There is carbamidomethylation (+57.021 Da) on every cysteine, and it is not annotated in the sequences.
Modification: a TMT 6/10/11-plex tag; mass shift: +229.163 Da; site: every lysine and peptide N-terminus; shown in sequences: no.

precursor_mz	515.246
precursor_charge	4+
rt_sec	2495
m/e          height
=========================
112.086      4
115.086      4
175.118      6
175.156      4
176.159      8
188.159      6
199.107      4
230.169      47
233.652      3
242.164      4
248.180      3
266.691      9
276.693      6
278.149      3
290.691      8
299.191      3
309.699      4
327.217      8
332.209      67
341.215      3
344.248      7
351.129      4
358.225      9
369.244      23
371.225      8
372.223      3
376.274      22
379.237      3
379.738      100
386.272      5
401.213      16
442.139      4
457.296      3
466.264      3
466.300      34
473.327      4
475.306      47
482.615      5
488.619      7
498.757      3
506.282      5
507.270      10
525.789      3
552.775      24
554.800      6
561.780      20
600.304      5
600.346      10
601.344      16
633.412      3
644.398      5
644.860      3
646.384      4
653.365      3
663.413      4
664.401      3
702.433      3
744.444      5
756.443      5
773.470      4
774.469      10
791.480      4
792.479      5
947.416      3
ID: RPPT(ph)PCS(ph)DPERK
Confidence: very strong
Next best: -
Modified residues: phosphorylation on T4 and phosphorylation on S7
Chemical formula: C75[13C]8H140N22[15N]2O30P2S
Intensity explained: 47%
Backbone bonds with an ion: 6 of 11
Protein: HIRA-interacting protein 3 (HIRIP3, Q9BW71)
Position in protein: 81-92
Order not shown by the fragments: T4-D8, P9-E10
Annotation:
ion	m/z
Imm-R-NH3	112.086
tag ion	230.169
b2-NH3++	233.652
b2++	242.164
y2++	266.691
b3++	290.691
b4-H3PO4++	332.209
y4-NH3++	371.225
y1+	376.274
y4++	379.738
b1+	386.272
b2-NH3+	466.300
y8-H3PO4++	600.304
b4-H3PO4+	663.413

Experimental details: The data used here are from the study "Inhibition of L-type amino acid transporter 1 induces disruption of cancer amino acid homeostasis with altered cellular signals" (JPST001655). Source organism: Homo sapiens. The enzyme used for digestion was trypsin. The instrument was Q Exactive.